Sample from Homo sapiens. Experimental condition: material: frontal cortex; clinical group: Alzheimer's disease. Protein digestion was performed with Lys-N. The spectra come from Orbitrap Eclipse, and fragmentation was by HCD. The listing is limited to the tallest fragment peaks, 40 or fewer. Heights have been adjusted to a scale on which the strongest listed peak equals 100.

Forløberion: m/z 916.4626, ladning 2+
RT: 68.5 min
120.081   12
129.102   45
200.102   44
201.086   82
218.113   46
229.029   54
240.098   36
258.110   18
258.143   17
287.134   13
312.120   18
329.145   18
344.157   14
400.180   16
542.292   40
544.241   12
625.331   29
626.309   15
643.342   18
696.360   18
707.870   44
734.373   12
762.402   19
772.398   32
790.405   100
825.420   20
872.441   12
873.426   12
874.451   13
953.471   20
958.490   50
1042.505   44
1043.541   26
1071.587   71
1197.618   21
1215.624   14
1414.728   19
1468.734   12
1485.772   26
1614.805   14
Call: KEQGVTFPAIGSQAAEQA, confident
Mods: none | Molecular formula: C79H126N22O28 | From protein: Signal transducing adapter molecule 1 (STAM, Q92783) | Measured neutral mass: 1830.911 Da | Order taken from the database: K1-E2, Q3-V5, P8-A9, G11-S12, Q13-A14, Q17-A18
Ion assignments:
120.081   12 = immonium F
129.102   45 = ?
200.102   44 = y2-H2O
201.086   82 = y2-NH3
218.113   46 = y2
229.029   54 = ?
240.098   36 = EQ-H2O internal
258.110   18 = EQ internal
258.143   17 = b2
287.134   13 = SQA internal
312.120   18 = ?
329.145   18 = y3-H2O
344.157   14 = GSQA internal
400.180   16 = y4-H2O
542.292   40 = b5
544.241   12 = ?
625.331   29 = b6-H2O
626.309   15 = b6-NH3
643.342   18 = b6
696.360   18 = ?
707.870   44 = b14²⁺
734.373   12 = b15-H2O²⁺
762.402   19 = ?
772.398   32 = b7-H2O
790.405   100 = b7
825.420   20 = ?
872.441   12 = ?
873.426   12 = ?
874.451   13 = ?
953.471   20 = ?
958.490   50 = b9
1042.505   44 = y11
1043.541   26 = ?
1071.587   71 = b10
1197.618   21 = b12-H2O
1215.624   14 = b12
1414.728   19 = b14
1468.734   12 = b15-NH3
1485.772   26 = b15
1614.805   14 = b16